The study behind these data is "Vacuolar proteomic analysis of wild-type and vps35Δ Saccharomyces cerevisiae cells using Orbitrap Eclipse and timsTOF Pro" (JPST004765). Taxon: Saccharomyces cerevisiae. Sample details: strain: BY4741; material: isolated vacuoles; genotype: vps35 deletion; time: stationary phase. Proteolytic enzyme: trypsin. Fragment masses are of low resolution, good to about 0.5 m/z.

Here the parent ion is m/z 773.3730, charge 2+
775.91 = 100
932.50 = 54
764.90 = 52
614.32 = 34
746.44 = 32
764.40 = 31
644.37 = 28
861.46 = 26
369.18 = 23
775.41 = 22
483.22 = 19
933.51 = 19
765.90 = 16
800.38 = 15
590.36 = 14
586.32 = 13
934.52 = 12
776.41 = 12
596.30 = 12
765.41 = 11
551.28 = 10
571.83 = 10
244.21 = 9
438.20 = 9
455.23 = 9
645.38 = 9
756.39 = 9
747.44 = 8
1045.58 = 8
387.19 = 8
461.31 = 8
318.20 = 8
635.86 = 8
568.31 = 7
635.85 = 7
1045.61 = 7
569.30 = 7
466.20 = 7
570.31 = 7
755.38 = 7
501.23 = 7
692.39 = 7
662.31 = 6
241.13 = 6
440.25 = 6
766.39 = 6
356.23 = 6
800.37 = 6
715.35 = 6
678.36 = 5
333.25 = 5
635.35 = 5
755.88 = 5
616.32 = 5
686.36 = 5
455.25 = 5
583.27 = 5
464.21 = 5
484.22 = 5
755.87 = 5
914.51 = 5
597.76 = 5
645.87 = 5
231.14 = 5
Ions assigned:
333.25	y2 +K(+58.01)K
461.31	y3 +Q
590.36	y4 +E
746.44	y6 +GV
861.46	y7 +D
932.50	y8 +A
1045.58	y9 +I
644.37	y11++ +QN
387.19	b3 +EEQ
501.23	b4 +N
614.32	b5 +I
800.38	b7 +AD
914.51	y8-H2O
241.13	b2-H2O
369.18	b3-H2O
483.22	b4-H2O
596.30	b5-H2O
231.14	a2
586.32	a5
764.40	p-H2O++
747.44	y6 isotope
933.51	y8 isotope
Top hit: EEQNIADGVEQK(+58.01)K (favoured); else EEQNIADGVEQKK(+58.01) (outside chance)
Measured neutral mass: 1544.731 Da